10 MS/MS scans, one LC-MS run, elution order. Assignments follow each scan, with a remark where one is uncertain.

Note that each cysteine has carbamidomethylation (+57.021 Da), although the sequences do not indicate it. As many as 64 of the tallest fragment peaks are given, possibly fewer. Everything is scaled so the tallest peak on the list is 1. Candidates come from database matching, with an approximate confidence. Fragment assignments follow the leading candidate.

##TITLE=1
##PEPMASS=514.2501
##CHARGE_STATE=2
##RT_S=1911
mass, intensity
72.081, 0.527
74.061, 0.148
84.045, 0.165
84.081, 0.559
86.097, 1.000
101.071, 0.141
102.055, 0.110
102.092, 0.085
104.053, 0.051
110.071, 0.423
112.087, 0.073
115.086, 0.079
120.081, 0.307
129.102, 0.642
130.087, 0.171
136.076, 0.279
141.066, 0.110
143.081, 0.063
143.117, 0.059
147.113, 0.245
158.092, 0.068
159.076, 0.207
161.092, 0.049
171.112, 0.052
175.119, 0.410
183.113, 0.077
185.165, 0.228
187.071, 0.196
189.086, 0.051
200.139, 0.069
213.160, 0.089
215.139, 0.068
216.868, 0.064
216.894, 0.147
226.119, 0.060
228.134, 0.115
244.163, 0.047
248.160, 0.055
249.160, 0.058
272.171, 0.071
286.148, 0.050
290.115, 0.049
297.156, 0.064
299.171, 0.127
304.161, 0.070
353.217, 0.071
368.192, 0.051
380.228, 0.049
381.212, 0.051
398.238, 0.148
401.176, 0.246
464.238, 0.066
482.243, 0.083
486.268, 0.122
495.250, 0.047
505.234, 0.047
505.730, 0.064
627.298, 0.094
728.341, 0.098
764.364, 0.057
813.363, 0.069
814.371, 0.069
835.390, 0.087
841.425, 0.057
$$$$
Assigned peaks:
147.11: y1
248.16: y2
464.24: y4
627.30: y5
728.34: y6
841.43: y7
187.07: b2
129.10: y1-18
130.09: y1-17
159.08: a2
74.06: imm T
84.05: imm E-18
84.08: imm K-17
86.10: imm L/I
102.06: imm E
136.08: imm Y
Proposed peptides:
* GELTYDTTK (fairly confident)
Error: -1.3 ppm; Intensity explained: 44%

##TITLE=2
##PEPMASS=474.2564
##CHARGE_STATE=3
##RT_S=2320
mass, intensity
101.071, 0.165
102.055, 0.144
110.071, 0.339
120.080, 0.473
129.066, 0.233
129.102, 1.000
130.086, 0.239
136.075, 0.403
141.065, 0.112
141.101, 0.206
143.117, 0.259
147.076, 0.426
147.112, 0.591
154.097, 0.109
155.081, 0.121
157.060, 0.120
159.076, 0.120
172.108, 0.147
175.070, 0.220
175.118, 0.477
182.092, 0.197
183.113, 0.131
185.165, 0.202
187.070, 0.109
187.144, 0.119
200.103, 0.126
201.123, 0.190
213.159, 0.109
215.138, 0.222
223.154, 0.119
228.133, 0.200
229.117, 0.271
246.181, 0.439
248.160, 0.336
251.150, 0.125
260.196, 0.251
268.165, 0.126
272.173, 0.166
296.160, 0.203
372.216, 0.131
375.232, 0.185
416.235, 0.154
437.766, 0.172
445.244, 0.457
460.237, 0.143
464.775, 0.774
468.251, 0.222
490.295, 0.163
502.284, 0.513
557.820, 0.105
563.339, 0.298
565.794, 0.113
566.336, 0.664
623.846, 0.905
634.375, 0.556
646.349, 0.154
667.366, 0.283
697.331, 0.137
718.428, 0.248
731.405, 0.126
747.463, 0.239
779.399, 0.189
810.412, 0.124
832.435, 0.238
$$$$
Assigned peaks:
175.12: y1
375.23: y3
718.43: y6
437.77: y7^2+
502.28: y8^2+
566.34: y9^2+
623.85: y10^2+
416.24: y10^3+
667.37: y11^2+
445.24: y11^3+
175.07: b2
557.82: y9-17^2+
157.06: b2-18
147.08: a2
468.25: precursor-18^3+
102.06: imm E
120.08: imm F
Proposed peptides:
* SSDKERPFVLSR (confident)
Error: +0.2 ppm; Intensity explained: 34%

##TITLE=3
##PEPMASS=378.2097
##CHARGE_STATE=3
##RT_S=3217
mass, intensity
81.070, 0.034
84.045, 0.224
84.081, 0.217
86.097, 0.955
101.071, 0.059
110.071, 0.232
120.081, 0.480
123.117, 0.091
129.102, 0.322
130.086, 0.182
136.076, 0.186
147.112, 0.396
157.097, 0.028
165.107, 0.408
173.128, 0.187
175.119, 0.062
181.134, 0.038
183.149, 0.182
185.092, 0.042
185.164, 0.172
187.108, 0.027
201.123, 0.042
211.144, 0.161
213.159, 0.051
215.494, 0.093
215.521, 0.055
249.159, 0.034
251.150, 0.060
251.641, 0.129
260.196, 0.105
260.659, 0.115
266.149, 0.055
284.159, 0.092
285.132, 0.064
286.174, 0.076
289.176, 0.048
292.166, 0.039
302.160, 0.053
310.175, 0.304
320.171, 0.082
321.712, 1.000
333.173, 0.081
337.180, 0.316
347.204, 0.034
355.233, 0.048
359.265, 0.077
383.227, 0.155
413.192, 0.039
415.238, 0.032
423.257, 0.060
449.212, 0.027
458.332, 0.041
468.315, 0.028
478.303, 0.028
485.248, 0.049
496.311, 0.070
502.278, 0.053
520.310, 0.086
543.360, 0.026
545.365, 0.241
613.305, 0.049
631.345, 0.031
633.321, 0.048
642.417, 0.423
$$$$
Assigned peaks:
147.11: y1
310.18: y2
423.26: y3
520.31: y4
260.66: y4^2+
201.12: b2
485.25: b4
613.31: b5
129.10: y1-18
130.09: y1-17
292.17: y2-18
631.35: y5-17
320.17: b3-18
173.13: a2
413.19: internal HFQ
84.05: imm Q-17
84.08: imm K-17
86.10: imm L/I
101.07: imm Q
110.07: imm H
120.08: imm F
136.08: imm Y
Proposed peptides:
* SIHFQPLYK (fairly confident)
Error: -0.4 ppm; Intensity explained: 47%

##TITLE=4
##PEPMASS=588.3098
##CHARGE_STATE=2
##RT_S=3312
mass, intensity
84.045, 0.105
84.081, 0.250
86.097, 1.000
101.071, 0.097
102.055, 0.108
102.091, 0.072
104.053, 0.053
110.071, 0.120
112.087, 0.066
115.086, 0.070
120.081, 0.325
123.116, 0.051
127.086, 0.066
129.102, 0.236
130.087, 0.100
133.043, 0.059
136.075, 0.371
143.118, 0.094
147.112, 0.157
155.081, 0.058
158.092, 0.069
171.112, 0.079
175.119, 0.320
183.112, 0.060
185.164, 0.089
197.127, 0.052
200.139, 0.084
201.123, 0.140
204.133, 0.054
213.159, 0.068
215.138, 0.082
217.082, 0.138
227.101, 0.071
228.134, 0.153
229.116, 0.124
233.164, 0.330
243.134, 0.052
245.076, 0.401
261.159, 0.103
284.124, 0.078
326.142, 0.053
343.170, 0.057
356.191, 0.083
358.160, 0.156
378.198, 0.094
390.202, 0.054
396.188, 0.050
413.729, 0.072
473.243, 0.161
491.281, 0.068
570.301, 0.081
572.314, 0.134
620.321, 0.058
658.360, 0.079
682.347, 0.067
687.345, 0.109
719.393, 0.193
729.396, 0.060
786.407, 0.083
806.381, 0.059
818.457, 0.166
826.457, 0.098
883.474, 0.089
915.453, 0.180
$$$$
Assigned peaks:
147.11: y1
204.13: y2
378.20: y4
491.28: y5
620.32: y6
719.39: y7
818.46: y8
245.08: b2
358.16: b3
129.10: y1-18
130.09: y1-17
217.08: a2
84.05: imm E-18
84.08: imm K-17
86.10: imm L/I
102.06: imm E
Proposed peptides:
* DEIVVEISSGK (confident)
Error: -2.6 ppm; Intensity explained: 40%

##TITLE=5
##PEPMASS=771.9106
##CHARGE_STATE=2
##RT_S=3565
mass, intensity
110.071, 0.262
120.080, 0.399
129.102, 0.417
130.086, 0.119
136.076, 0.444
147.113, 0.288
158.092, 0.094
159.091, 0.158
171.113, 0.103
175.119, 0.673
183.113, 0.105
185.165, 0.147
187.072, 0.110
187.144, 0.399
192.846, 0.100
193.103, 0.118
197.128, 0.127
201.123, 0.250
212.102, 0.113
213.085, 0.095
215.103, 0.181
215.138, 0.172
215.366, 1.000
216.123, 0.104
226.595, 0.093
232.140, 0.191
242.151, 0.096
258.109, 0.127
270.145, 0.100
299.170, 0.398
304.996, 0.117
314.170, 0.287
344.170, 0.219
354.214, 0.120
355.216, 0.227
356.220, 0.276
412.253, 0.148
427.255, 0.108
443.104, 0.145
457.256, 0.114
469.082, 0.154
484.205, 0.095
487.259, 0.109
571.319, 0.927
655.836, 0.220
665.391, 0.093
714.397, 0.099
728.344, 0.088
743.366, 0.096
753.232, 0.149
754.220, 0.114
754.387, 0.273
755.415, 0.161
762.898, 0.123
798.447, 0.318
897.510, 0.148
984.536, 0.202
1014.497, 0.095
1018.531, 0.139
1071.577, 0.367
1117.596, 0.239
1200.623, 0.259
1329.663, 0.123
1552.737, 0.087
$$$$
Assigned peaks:
175.12: y1
232.14: y2
571.32: y5
798.45: y7
897.51: y8
984.54: y9
1071.58: y10
1200.62: y11
215.14: b2
158.09: y1-17
655.84: y12-18^2+
197.13: b2-18
728.34: b7-17
187.14: a2
762.90: precursor-18^2+
Proposed peptides:
* TLQESSVNIPLEGR (confident)
Error: +1.1 ppm; Intensity explained: 32%

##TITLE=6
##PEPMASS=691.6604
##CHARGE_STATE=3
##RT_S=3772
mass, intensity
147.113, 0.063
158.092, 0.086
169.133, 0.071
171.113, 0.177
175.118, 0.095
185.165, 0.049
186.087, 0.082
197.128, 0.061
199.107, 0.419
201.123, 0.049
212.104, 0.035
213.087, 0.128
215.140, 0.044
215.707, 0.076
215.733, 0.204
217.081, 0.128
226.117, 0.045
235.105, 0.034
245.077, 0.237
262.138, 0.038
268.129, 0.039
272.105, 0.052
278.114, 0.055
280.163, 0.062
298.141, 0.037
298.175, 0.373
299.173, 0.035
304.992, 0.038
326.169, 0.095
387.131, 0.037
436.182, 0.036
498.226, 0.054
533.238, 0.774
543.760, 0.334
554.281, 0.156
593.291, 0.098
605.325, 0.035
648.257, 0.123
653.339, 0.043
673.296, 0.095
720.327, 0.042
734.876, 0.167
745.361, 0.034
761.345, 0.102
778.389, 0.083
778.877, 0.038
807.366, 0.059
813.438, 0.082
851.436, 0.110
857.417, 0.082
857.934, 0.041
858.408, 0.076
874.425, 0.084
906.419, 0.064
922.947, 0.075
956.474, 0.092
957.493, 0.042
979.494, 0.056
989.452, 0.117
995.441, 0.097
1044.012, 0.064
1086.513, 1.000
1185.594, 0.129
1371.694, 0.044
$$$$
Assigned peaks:
147.11: y1
673.30: y5
857.42: y7
1371.69: y13
734.88: y14^2+
778.39: y15^2+
858.41: y16^2+
245.08: b2
217.08: a2
Proposed peptides:
* DEICSPGGSTIVALHEMEK (fairly confident)
Error: +1.9 ppm; Intensity explained: 13%

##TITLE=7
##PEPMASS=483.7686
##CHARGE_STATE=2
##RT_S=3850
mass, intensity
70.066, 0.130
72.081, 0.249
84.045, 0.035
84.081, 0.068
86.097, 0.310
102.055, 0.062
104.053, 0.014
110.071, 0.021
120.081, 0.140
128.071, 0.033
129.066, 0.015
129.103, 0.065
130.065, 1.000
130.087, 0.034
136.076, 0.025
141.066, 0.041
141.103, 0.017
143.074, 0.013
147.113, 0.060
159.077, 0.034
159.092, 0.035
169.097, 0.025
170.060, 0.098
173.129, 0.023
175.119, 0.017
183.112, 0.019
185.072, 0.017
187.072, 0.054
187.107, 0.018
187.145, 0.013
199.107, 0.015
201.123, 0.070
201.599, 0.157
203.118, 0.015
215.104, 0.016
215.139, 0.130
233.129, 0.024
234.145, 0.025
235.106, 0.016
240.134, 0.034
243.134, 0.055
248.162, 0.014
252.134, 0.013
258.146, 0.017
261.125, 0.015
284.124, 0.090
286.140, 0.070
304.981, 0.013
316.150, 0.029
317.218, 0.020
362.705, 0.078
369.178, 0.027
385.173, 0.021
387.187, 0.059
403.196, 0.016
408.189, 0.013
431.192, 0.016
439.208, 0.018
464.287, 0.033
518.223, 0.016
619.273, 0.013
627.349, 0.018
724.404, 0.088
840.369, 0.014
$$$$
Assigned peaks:
147.11: y1
317.22: y3
464.29: y4
627.35: y5
724.40: y6
362.71: y6^2+
243.13: b2
129.10: y1-18
130.09: y1-17
215.14: a2
408.19: internal PYF
70.07: imm P
84.05: imm E-18
84.08: imm K-17
86.10: imm L/I
102.06: imm E
120.08: imm F
136.08: imm Y
Proposed peptides:
* LEPYFGLK (leaning)

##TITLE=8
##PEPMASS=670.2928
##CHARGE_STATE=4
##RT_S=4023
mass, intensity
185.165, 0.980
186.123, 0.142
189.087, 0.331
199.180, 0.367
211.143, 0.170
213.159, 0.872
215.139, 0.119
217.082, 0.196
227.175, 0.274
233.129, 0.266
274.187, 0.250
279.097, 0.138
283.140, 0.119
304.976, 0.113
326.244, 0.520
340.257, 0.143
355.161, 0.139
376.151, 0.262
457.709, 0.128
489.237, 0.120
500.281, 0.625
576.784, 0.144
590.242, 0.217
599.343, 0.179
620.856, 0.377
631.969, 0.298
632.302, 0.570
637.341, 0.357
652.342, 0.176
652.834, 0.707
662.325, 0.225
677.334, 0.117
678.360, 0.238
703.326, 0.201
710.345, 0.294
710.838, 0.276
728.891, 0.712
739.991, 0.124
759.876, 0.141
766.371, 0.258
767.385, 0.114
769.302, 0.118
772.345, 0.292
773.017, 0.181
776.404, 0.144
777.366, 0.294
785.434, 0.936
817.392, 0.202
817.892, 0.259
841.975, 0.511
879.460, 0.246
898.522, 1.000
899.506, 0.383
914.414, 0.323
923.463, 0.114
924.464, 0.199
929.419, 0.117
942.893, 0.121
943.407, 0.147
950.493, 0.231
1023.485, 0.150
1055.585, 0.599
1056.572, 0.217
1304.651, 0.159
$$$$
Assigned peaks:
662.33: y5
777.37: y6
914.41: y7
457.71: y7^2+
769.30: y12^2+
942.89: y15^2+
739.99: y18^3+
772.35: y19^3+
217.08: b2
189.09: a2
Proposed peptides:
* SEM[Oxidation]PPHVFSICDNAYHDMLQDR (fairly confident)
Error: +2.3 ppm; Intensity explained: 11%

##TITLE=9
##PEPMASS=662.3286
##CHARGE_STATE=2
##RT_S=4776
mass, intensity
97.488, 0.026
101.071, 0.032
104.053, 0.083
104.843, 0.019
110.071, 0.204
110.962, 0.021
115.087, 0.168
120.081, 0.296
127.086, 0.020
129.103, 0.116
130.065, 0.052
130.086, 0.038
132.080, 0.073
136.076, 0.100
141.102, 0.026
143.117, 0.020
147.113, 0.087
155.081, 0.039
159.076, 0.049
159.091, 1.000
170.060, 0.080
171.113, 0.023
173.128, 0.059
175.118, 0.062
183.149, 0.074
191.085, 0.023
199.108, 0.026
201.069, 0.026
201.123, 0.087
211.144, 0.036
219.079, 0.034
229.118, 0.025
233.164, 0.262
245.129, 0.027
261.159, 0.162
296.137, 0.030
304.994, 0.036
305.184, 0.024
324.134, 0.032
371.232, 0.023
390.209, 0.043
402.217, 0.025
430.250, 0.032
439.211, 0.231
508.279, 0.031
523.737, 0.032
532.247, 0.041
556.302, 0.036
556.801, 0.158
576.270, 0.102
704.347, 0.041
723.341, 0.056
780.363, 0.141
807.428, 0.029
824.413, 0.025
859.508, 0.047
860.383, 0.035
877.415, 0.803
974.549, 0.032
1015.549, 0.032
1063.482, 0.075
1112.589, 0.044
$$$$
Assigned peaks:
175.12: y1
390.21: y3
576.27: y5
723.34: y6
780.36: y7
877.42: y8
439.21: y8^2+
532.25: y9^2+
261.16: b2
860.38: y8-17
523.74: y9-17^2+
233.16: a2
127.09: internal PG-28
155.08: internal PG
120.08: imm F
159.09: imm W
Proposed peptides:
* FLWPGFGENTR (confident)
Error: +1.4 ppm; Intensity explained: 58%

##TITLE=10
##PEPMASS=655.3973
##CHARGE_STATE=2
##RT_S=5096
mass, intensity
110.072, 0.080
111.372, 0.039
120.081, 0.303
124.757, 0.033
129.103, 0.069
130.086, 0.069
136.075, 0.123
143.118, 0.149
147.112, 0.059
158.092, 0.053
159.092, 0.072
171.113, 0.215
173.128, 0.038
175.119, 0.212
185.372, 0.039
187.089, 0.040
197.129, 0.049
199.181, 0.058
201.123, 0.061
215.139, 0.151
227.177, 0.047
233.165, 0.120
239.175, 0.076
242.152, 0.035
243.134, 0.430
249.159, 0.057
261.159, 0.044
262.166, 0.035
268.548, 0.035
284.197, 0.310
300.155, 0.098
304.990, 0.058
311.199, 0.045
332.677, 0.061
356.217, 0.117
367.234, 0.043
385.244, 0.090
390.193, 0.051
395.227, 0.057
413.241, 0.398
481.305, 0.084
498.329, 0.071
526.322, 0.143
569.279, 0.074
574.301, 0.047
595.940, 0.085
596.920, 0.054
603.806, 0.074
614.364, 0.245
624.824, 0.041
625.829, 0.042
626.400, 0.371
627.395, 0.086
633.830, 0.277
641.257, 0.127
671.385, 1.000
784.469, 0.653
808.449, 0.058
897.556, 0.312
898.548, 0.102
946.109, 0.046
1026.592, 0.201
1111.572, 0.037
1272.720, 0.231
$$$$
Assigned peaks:
175.12: y1
614.36: y6
671.39: y7
784.47: y8
897.56: y9
1026.59: y10
171.11: b2
284.20: b3
413.24: b4
526.32: b5
158.09: y1-17
395.23: b4-18
143.12: a2
385.24: a4
498.33: a5
199.18: internal IL-28
215.14: internal LE-28
227.18: internal IL
242.15: internal GIA
243.13: internal LE
356.22: internal ILE
Proposed peptides:
* GILEILGPTGIAR (confident)
Error: +2.7 ppm; Intensity explained: 58%

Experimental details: Proteolysis: trypsin. The fragmentation method was HCD, and the measurements were made on Q Exactive HF-X.